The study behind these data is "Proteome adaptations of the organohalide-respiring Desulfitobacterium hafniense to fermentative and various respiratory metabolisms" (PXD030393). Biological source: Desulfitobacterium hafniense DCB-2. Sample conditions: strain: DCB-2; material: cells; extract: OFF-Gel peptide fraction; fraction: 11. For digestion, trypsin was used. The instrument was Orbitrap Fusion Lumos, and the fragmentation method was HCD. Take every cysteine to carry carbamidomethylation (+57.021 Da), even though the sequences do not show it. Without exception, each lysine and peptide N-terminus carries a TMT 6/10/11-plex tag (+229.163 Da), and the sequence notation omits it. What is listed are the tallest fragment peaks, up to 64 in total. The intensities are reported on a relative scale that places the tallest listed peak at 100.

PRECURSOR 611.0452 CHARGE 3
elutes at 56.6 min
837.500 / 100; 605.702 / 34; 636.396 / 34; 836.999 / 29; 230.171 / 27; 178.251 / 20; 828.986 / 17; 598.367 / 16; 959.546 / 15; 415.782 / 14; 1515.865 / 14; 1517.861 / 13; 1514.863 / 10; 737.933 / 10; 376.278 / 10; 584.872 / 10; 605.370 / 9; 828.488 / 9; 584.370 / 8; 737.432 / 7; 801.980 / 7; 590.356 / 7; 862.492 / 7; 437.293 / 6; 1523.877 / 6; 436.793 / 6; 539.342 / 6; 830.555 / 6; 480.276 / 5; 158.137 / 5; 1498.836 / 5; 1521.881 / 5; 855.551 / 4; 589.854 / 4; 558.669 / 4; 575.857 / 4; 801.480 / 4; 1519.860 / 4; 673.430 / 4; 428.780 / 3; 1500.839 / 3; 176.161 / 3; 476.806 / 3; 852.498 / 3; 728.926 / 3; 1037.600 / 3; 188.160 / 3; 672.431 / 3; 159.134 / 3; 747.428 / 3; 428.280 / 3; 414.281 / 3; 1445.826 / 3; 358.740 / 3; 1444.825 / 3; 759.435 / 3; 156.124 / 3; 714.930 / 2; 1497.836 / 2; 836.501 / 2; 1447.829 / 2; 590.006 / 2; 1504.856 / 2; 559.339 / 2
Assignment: KERPPEPYK (confident)
Chemical formula: C76[13C]12H142N17[15N]3O21; Theoretical neutral mass: 1830.0972 Da; Precursor mass error: +9.0 ppm; Share of listed intensity explained: 28%; Backbone bonds with an ion: 6 of 8; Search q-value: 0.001; Protein match: Large ribosomal subunit protein uL6 (rplF, B8G1Y1); Residues: 150-158; Protein's organism: Desulfitobacterium hafniense; Stretches of unproven order: K1-E2, P5-E6
Peak labels: 376.278 = y_1, 539.342 = y_2, 636.396 = y_3, 862.492 = y_5, 959.546 = y_6, 480.276 = y_6++, 358.740 = b_2++, 436.793 = b_3++, 598.367 = b_6++, 747.428 = y_4-H2O, 855.551 = b_3-NH3, 428.280 = b_3-NH3++, 476.806 = b_4-NH3++, 589.854 = b_6-NH3++, 605.370 = p-NH3+++, 230.171 = intact tag, 437.293 = b_3++ M+1